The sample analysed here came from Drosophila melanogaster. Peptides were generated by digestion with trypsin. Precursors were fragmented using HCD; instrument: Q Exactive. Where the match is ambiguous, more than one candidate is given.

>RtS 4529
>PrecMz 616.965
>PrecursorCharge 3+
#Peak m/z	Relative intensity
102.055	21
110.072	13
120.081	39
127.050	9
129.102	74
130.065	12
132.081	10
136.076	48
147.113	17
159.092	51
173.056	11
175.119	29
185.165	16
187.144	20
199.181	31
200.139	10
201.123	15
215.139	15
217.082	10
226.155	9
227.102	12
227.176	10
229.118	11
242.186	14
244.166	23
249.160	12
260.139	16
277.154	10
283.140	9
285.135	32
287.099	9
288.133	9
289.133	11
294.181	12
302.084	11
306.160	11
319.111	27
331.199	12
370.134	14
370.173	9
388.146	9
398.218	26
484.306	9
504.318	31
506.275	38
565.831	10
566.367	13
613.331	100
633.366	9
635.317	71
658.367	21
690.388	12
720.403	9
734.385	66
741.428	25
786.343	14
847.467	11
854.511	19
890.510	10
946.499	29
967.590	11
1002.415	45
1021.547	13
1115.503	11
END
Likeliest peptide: FHLTDGDTDIVESLMR (confidence 99%)
PTMs: none | Theoretical neutral mass: 1847.8724 Da | Backbone bonds with an ion: 9 of 15 | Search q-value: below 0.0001 | Protein match: RNA-binding protein spenito (nito, Q7KMJ6) | Position in protein: 650-665
Peaks accounted for: 635.317 y5 | 734.385 y6 | 1002.415 b9 | 120.081 imm. F | 506.275 y4 | 285.135 b2 | 175.119 y1 | 398.218 b3 | 102.055 imm. E | 786.343 b7 | 110.072 imm. H | 289.133 y2-NH3 | 847.467 y7 | 306.160 y2 | 1115.503 b10